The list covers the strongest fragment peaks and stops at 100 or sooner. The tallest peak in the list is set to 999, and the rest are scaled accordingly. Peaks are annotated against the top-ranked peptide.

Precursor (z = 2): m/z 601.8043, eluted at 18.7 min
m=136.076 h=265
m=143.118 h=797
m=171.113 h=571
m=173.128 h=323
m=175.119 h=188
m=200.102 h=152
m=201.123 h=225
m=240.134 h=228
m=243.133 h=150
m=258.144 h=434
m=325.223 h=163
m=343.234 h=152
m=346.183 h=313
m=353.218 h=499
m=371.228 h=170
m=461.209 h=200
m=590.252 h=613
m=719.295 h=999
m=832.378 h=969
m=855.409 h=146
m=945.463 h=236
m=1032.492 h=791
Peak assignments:
y(1)+: 175.119
y(3)+: 346.183
y(4)+: 461.209
y(5)+: 590.252
y(6)+: 719.295
y(7)+: 832.378
y(8)+: 945.463
y(9)+: 1032.492
b(2)+: 171.113
b(3)+: 258.144
b(4)+: 371.228
b(3)-H2O+: 240.134
b(4)-H2O+: 353.218
a(2)+: 143.118
a(4)+: 343.234
internal SL-CO: 173.128
internal SL: 201.123
internal IE: 243.133
Sequence: AVSLIEEDNGR 99%
Modified residues: none; Elemental formula: C49H83N15O20; Calculated mass: 1201.5939 Da; Precursor error: +0.1 ppm; Intensity explained: 92%; Backbone bonds with an ion: 8 of 10; Order not shown by the fragments: A1-V2, N9-G10

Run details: Conditions of this sample: material: biological traces on historical clothing; extract: SDS-PAGE single band, trypsin digest. The proteins were cleaved with trypsin. The experiment used Orbitrap Astral as its mass spectrometer.